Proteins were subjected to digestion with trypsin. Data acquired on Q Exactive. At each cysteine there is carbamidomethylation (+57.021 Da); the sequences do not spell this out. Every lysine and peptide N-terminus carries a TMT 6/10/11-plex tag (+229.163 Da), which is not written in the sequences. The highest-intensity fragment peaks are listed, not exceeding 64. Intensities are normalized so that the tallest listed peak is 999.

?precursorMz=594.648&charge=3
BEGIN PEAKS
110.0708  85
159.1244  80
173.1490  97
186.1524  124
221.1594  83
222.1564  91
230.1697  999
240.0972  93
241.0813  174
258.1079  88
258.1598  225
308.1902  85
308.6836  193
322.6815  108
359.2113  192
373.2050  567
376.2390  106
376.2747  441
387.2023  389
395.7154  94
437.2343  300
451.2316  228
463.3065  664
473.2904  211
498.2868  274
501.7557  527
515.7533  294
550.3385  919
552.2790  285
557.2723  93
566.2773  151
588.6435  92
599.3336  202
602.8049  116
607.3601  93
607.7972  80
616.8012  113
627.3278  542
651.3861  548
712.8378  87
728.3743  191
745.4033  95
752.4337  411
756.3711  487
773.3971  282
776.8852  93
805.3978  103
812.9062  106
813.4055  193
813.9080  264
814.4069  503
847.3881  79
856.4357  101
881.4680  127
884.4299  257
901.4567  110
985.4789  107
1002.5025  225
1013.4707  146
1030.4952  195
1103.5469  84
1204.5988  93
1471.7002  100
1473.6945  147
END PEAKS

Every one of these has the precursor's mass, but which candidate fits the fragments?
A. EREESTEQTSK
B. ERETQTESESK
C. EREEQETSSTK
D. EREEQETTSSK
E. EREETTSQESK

It's D: EREEQETTSSK.

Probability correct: 99%
Interpreted peaks:
y1: 376.27
y2: 463.31
y3: 550.34
y4: 651.39
y5: 752.43
y6: 881.47
b1: 359.21
b2++: 258.16
b3++: 322.68
b4: 773.40
b4++: 387.20
b5: 901.46
b5++: 451.23
b6: 1030.50
b6++: 515.75
b7++: 566.28
b8++: 616.80
b2-NH3: 498.29
b3-NH3: 627.33
b4-NH3: 756.37
b5-NH3: 884.43
b6-NH3: 1013.47
b7-H2O++: 557.27
b8-H2O++: 607.80
a4: 745.40
a6: 1002.50
prec-H2O+++: 588.64
internal-EQ-H2O: 240.10
internal-EQ: 258.11
whole tag: 230.17